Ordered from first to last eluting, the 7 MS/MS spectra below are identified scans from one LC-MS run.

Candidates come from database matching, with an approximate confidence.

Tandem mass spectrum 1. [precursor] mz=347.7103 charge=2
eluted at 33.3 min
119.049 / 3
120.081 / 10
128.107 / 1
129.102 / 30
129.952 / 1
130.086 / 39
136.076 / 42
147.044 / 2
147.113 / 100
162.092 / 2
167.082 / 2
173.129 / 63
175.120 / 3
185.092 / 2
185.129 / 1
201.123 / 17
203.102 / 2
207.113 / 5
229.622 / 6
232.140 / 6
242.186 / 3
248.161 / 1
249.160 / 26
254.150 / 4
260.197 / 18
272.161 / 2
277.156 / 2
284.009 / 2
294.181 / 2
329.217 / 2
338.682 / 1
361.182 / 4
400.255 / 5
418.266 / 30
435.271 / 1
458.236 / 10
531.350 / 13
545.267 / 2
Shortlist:
  YIASLK - 90%
PTMs: none | Molecular formula: C33H55N7O9 | Share of listed intensity explained: 72% | Backbone bonds with an ion: 4 of 5 | Residues the ladder does not order: A3-S4
Peaks accounted for: {"y1-H2O+": 129.102, "y1-NH3+": 130.086, "Imm-Y": 136.076, "y1+": 147.113, "IA internal": 185.129, "y4-NH3++": 201.123, "y2-H2O+": 242.186, "a2+": 249.160, "IAS-H2O internal": 254.150, "y2+": 260.197, "IAS internal": 272.161, "b2+": 277.156, "y3-H2O+": 329.217, "y4-H2O+": 400.255, "y4+": 418.266, "y5+": 531.350}

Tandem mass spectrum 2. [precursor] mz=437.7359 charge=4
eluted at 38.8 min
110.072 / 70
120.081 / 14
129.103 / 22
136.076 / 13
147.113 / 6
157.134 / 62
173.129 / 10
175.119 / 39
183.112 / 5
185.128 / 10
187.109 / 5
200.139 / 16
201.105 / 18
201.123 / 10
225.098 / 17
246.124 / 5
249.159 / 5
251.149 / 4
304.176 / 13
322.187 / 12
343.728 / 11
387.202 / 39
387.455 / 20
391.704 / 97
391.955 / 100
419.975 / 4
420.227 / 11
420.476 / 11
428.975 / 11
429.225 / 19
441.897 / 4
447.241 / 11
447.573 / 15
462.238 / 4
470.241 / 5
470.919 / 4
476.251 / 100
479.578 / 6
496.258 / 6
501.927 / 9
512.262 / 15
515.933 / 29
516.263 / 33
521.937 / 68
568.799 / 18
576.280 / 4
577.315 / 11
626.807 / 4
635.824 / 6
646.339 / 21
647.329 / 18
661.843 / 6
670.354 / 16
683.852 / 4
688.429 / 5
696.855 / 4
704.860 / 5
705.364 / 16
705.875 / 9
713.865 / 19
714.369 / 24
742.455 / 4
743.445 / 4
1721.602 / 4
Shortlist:
  AIHSWLTRAMYSRR - 90%
PTMs: none | Molecular formula: C77H122N26O19S | Share of listed intensity explained: 68% | Backbone bonds with an ion: 6 of 13 | Residues the ladder does not order: L6-R13
Peaks accounted for: {"Imm-H": 110.072, "Imm-Y": 136.076, "a2+": 157.134, "y1+": 175.119, "b2+": 185.128, "HS internal": 225.098, "IH internal": 251.149, "b3-H2O+": 304.176, "b3+": 322.187, "SWL internal": 387.202, "y12++++": 391.704, "y12++++ isotope": 391.955, "y13++++": 419.975, "y10+++": 447.241, "y10+++ isotope": 447.573, "y11+++": 476.251, "y8-NH3++": 512.262, "y12+++": 521.937, "y9-NH3++": 568.799, "y9++": 577.315, "y10-NH3++": 661.843, "y10++": 670.354, "y11-H2O++": 704.860, "y11-NH3++": 705.364, "y11++": 713.865, "y11++ isotope": 714.369}

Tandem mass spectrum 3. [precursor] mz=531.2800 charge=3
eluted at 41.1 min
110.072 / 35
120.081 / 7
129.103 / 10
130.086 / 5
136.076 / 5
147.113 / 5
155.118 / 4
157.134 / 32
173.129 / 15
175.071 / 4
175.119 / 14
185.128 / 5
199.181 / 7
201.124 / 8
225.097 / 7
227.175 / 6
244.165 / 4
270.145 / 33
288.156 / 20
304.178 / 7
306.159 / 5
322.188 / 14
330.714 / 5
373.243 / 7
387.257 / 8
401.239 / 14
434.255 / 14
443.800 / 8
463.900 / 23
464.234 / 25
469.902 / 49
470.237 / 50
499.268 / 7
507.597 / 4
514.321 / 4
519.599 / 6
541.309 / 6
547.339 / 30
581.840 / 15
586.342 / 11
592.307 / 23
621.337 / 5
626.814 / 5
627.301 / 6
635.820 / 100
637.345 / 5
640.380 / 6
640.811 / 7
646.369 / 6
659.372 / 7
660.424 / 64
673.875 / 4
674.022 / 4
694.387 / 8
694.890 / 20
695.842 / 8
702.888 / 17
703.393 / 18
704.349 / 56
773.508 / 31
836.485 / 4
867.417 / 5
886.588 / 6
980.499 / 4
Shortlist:
  AIHSWLTRAMYSR - 99%
PTMs: none | Molecular formula: C71H110N22O18S | Share of listed intensity explained: 45% | Backbone bonds with an ion: 7 of 12 | Residues the ladder does not order: L6-R8, A9-S12
Peaks accounted for: {"Imm-H": 110.072, "Imm-Y": 136.076, "a2+": 157.134, "y1+": 175.119, "b2+": 185.128, "b3-H2O+": 304.178, "b3+": 322.188, "y11+++": 469.902, "y11+++ isotope": 470.237, "y8++": 499.268, "y12+++": 507.597, "y9++": 592.307, "y10-H2O++": 626.814, "y5+": 627.301, "y10++": 635.820, "y11-NH3++": 695.842, "y11++": 704.349, "y7-NH3+": 867.417, "y8-NH3+": 980.499}

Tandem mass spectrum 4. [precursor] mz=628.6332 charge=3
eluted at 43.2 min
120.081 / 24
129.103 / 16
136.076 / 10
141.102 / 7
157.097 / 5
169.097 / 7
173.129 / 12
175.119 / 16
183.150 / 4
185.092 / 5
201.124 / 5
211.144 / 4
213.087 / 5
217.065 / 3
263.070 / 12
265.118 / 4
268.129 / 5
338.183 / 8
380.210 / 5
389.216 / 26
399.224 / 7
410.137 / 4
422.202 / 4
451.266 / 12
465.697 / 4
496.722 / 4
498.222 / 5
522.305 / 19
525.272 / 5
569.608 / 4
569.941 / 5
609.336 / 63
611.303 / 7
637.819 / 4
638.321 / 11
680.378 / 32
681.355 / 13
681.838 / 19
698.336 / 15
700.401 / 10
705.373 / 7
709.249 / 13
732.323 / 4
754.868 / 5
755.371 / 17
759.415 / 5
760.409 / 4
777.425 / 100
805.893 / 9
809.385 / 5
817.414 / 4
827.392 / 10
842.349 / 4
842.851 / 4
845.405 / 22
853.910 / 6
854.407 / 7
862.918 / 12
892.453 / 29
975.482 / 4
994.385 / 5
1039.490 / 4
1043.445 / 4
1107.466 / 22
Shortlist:
  IPSTPDSFM(+15.99)DPASALYR - 99%
PTMs: oxidation on M9 | Molecular formula: C83H126N20O28S | Share of listed intensity explained: 69% | Backbone bonds with an ion: 13 of 16 | Residues the ladder does not order: I1-P2, S3-T4, P5-D6
Peaks accounted for: {"Imm-F": 120.081, "Imm-Y": 136.076, "PA-CO internal": 141.102, "PS-CO internal": 157.097, "PA internal": 169.097, "y1+": 175.119, "a2+": 183.150, "PS internal": 185.092, "b2+": 211.144, "PD internal": 213.087, "M(+15.99)D internal": 263.070, "y2+": 338.183, "y7-H2O++": 380.210, "y7++": 389.216, "b4+": 399.224, "FM(+15.99)D internal": 410.137, "y3+": 451.266, "PSTPD internal": 498.222, "y4+": 522.305, "y5+": 609.336, "b6+": 611.303, "y6+": 680.378, "b7+": 698.336, "PDSFM(+15.99)D internal": 709.249, "y7-H2O+": 759.415, "y7+": 777.425, "a8+": 817.414, "b8-H2O+": 827.392, "b8+": 845.405, "y8+": 892.453, "y9+": 1039.490, "b10+": 1107.466}

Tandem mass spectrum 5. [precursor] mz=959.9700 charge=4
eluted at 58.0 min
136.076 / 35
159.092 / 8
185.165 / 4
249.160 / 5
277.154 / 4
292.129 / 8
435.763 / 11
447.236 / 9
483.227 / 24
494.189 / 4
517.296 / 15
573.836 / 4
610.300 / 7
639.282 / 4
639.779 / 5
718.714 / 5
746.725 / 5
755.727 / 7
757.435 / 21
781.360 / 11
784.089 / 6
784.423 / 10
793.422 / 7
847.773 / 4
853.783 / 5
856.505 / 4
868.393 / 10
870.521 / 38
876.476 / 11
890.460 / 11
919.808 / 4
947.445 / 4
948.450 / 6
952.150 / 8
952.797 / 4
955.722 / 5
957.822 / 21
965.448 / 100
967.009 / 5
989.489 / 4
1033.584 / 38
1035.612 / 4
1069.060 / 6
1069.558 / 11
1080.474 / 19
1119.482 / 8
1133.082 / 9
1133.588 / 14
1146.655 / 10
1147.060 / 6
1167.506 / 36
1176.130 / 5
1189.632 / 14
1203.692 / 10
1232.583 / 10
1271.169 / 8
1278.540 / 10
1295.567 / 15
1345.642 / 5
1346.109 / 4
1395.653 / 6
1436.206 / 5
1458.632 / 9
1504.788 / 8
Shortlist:
  RPFGVSLLYIGWDKHYGFQLYQSDPSGNYGGWK via the M+1 peak - 90%
PTMs: none | Molecular formula: C182H251N45O48 | Share of listed intensity explained: 85% | Backbone bonds with an ion: 18 of 32 | Residues the ladder does not order: R1-L7, W12-D13, K14-Y16, G17-F18, G27-N28, G30-K33
Peaks accounted for: {"Imm-Y": 136.076, "Imm-W": 159.092, "LY-CO internal": 249.160, "LY internal": 277.154, "YQ internal": 292.129, "b8++": 435.763, "y4+": 447.236, "y9++": 483.227, "YQSD internal": 494.189, "b9++": 517.296, "b10++": 573.836, "y5+": 610.300, "y12-H2O++": 639.282, "y12-NH3++": 639.779, "b19+++": 755.727, "b7+": 757.435, "y7+": 781.360, "b20+++": 793.422, "b21+++": 847.773, "y8+": 868.393, "b8+": 870.521, "b15-H2O++": 876.476, "b22+++": 890.460, "y9-H2O+": 947.445, "y9-H2O+ isotope": 948.450, "b24+++": 957.822, "y9+": 965.448, "b16++": 967.009, "b9+": 1033.584, "b18++": 1069.060, "b18++ isotope": 1069.558, "y10+": 1080.474, "b19++": 1133.082, "b19++ isotope": 1133.588, "b10+": 1146.655, "y11+": 1167.506, "b20++": 1189.632, "b11+": 1203.692, "b21++": 1271.169, "y12-NH3+": 1278.540, "y12+": 1295.567, "b24++": 1436.206, "y13+": 1458.632, "b13+": 1504.788}

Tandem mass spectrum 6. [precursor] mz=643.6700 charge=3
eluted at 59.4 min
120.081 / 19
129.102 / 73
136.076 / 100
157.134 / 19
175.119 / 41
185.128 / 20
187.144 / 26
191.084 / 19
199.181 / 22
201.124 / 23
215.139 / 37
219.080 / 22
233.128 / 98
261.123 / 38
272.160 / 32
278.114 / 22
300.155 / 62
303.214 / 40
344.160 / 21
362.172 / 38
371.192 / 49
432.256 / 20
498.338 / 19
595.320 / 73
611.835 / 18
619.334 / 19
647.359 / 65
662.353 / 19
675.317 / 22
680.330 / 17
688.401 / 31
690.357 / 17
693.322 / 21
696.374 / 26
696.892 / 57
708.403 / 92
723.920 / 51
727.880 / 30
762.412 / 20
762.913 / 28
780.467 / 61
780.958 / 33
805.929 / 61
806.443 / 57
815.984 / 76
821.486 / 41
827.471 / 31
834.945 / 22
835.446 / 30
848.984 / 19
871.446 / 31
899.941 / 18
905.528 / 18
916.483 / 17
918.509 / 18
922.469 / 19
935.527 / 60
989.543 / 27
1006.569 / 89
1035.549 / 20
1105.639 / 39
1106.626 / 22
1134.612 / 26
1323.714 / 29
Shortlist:
  PYTLMSMVANLLYEKR - 99%
PTMs: none | Molecular formula: C87H141N21O24S2 | Share of listed intensity explained: 48% | Backbone bonds with an ion: 15 of 15 | Residues the ladder does not order: none
Peaks accounted for: {"Imm-Y": 136.076, "y1+": 175.119, "TL-CO internal": 187.144, "MS-CO internal": 191.084, "TL internal": 215.139, "MS internal": 219.080, "a2+": 233.128, "b2+": 261.123, "y2+": 303.214, "b3-H2O+": 344.160, "b3+": 362.172, "y3+": 432.256, "y4+": 595.320, "y11++": 662.353, "b6-H2O+": 675.317, "b6+": 693.322, "y5+": 708.403, "y12++": 727.880, "y6+": 821.486, "y14++": 834.945, "y14++ isotope": 835.446, "y15++": 916.483, "y7-NH3+": 918.509, "y7+": 935.527, "y8-NH3+": 989.543, "y8+": 1006.569, "y9+": 1105.639, "y11+": 1323.714}

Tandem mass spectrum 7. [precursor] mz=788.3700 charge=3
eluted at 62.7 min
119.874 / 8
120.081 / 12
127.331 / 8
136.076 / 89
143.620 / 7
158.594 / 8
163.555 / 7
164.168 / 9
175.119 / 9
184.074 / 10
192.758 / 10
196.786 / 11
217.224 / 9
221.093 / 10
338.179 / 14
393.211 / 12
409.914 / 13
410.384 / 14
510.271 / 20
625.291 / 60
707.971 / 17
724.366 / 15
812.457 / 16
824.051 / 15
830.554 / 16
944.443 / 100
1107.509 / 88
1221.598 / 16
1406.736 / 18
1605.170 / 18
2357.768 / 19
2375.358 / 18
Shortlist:
  QSFAIGGSGSSYIYGYVDATYR via the M+1 peak - 85%
PTMs: none | Molecular formula: C107H152N26O35 | Share of listed intensity explained: 60% | Backbone bonds with an ion: 7 of 21 | Residues the ladder does not order: Q1-I13, G15-Y16, A19-T20
Peaks accounted for: {"Imm-F": 120.081, "Imm-Y": 136.076, "y1+": 175.119, "YG internal": 221.093, "y2+": 338.179, "y4+": 510.271, "y5+": 625.291, "y6+": 724.366, "y8+": 944.443, "y9+": 1107.509}

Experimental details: The origin of the sample is Homo sapiens. Digestion enzyme: trypsin. Peptides were fragmented with HCD.